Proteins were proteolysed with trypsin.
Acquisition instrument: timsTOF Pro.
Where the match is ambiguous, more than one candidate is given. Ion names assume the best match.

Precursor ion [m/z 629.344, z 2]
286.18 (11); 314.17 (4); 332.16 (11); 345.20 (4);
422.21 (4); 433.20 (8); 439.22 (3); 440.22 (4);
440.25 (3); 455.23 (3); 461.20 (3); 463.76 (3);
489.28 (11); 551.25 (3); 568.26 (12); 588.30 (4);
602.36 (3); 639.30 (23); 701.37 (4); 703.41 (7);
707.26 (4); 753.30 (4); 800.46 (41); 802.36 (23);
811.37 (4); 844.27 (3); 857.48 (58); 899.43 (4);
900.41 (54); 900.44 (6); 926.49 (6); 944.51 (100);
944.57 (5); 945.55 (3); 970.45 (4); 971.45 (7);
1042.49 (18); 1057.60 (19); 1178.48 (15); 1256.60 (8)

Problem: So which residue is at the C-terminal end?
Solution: That is arginine (R).

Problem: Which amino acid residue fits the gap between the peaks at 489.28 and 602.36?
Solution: The gap comes to 113.08. The residue that fits is leucine or isoleucine (L/I), residue mass 113.08.

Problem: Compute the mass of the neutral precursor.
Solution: Subtract 1.00728 from the m/z and multiply the result by 2: 1256.673 Da.

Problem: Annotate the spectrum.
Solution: 489.28 [y4], 602.36 [y5 +L], 703.41 [y6 +T], 800.46 [y7 +P], 857.48 [y8 +G], 944.51 [y9 +S], 1057.60 [y10 +I], 314.17 [b3 +AEI], 926.49 [y9-H2O], 463.76 [y9-H2O^2], 440.22 [b5-H2O], 286.18 [a3], 440.25 [internal-PTLQ]

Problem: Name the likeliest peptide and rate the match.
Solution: AEISGPTLQVSR, confident
Probable co-eluting peptide: TLAAPYAEEYK, 2+, precursor 628.31. Ions: 439.22 [y3], 568.26 [y4], 639.30 [y5], 802.36 [y6], 970.45 [y8]